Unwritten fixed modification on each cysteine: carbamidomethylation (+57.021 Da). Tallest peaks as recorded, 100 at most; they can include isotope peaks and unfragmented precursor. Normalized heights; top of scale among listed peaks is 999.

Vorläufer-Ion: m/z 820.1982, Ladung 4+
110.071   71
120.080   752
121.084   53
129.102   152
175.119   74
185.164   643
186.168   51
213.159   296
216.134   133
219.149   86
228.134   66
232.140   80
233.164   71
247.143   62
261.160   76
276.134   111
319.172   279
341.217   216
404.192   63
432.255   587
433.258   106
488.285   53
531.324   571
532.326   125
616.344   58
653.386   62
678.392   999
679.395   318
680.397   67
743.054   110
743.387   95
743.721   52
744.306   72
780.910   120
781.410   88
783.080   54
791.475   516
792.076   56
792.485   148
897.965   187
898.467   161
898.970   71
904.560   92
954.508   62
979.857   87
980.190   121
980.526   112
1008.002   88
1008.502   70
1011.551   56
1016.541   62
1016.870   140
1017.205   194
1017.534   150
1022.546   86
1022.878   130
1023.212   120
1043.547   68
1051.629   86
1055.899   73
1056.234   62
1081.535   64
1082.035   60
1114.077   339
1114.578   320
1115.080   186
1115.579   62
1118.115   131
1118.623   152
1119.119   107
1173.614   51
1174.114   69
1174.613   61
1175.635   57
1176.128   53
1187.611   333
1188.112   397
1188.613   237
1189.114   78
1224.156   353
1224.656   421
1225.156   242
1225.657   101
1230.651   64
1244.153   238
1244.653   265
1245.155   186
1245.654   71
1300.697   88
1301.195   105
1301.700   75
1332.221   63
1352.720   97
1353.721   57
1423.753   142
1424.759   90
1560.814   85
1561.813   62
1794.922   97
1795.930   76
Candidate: IVQFQSKPN(deam)TILLPHHADADFLLFVLSGR
Probability: 99%
Other contenders: none
Modified residues: deamidation on N9 | Elemental formula: C153H237N39O41 | Error: -0.7 ppm | Intensity explained: 90% | Backbone bonds with an ion: 21 of 28 | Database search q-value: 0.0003 | Neutral mass: 3276.764 Da | Residues the ladder does not order: I1-V2, S6-K7, T10-L12, P14-H15, D18-D20
Peak assignments:
110.071: imm H
120.080: imm F
121.084: imm F isotope
175.119: y1
185.164: a2
186.168: a2 isotope
213.159: b2
216.134: int. SK
219.149: int. FV-CO
228.134: int. VQ
232.140: y2
233.164: int. FL-CO
247.143: int. FV
261.160: int. FL
276.134: int. QF
319.172: y3
341.217: b3
404.192: int. QFQ
432.255: y4
433.258: y4 isotope
488.285: b4
531.324: y5
532.326: y5 isotope
616.344: b5
653.386: int. PN(deam)TILL
678.392: y6
679.395: y6 isotope
680.397: y6 2nd isotope
743.054: b20+++
743.387: b20+++ isotope
743.721: b20+++ 2nd isotope
780.910: y14++
781.410: y14++ isotope
791.475: y7
792.076: b21+++
792.485: y7 isotope
897.965: y16++
898.467: y16++ isotope
898.970: y16++ 2nd isotope
904.560: y8
954.508: y17++
979.857: y26+++
980.190: y26+++ isotope
980.526: y26+++ 2nd isotope
1022.546: y27+++
1022.878: y27+++ isotope
1023.212: y27+++ 2nd isotope
1043.547: b9
1051.629: y9
1114.077: b20++
1114.578: b20++ isotope
1115.080: b20++ 2nd isotope
1115.579: b20++ 3rd isotope
1118.115: y20++
1118.623: y20++ isotope
1119.119: y20++ 2nd isotope
1175.635: y21++
1176.128: y21++ isotope
1187.611: b21++
1188.112: b21++ isotope
1188.613: b21++ 2nd isotope
1189.114: b21++ 3rd isotope
1224.156: y22++
1224.656: y22++ isotope
1225.156: y22++ 2nd isotope
1225.657: y22++ 3rd isotope
1244.153: b22++
1244.653: b22++ isotope
1245.155: b22++ 2nd isotope
1245.654: b22++ 3rd isotope
1300.697: b23++
1301.195: b23++ isotope
1301.700: b23++ 2nd isotope
1352.720: y12
1353.721: y12 isotope
1423.753: y13
1424.759: y13 isotope
1560.814: y14
1561.813: y14 isotope
1794.922: y16
1795.930: y16 isotope

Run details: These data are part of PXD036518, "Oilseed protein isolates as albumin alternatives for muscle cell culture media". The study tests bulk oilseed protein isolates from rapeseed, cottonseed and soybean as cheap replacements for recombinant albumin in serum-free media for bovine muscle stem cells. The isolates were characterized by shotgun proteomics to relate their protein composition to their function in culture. Conditions of this sample: organism: Glycine max; material: soybean protein isolate; extract: alkaline extraction, acid precipitation, soluble at pH 7.2, ultrafiltration 3 kDa. Peptides were generated by digestion with trypsin. Acquired on Orbitrap Exploris 480 with HCD.